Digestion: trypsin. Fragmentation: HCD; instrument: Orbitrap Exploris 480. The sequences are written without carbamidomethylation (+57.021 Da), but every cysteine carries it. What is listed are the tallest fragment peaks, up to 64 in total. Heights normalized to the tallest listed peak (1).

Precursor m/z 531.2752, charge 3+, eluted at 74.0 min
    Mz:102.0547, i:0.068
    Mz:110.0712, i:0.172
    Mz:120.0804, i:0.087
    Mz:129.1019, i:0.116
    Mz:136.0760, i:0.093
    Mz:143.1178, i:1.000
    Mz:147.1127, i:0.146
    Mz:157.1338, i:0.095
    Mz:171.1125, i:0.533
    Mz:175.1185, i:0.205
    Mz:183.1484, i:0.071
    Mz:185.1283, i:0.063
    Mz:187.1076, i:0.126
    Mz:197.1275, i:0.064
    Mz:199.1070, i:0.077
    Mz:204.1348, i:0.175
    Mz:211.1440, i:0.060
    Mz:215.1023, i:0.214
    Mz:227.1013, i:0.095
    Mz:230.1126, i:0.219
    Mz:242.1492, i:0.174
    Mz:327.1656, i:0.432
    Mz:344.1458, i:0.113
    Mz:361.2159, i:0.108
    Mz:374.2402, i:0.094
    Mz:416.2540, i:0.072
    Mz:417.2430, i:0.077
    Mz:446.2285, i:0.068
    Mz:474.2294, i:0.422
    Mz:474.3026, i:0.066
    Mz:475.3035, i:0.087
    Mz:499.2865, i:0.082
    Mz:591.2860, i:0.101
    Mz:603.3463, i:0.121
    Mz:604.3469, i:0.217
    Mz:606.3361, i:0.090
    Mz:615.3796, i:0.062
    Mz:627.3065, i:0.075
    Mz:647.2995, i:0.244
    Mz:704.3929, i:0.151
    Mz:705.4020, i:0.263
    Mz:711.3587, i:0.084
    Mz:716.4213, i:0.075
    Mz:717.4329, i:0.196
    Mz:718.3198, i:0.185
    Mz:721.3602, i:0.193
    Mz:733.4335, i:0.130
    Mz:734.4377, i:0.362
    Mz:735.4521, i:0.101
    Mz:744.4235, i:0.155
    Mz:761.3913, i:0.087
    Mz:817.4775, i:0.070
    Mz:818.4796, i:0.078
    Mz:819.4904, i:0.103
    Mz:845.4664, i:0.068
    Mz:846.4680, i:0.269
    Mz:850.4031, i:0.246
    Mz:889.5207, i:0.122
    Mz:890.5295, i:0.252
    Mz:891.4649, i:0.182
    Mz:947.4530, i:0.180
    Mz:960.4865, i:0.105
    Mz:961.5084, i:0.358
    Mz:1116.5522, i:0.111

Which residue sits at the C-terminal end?
That is arginine (R).

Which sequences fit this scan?
GLPAHGVELADDLER (confident)

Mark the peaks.
143.1178 a2, 171.1125 b2, 647.2995 y5, 175.1185 y1, 110.0712 imm(H), 1116.5522 y10, 591.2860 int. PAHGVE, 761.3913 b8, 711.3587 y13++, 417.2430 y3, 627.3065 y11++, 102.0547 imm(E)
Probable second peptide in the scan: VDELELSVR/2 at m/z 530.29, with 215.1023 b2, 344.1458 b3, 361.2159 y3, 474.3026 y4, 603.3463 y5, 845.4664 y7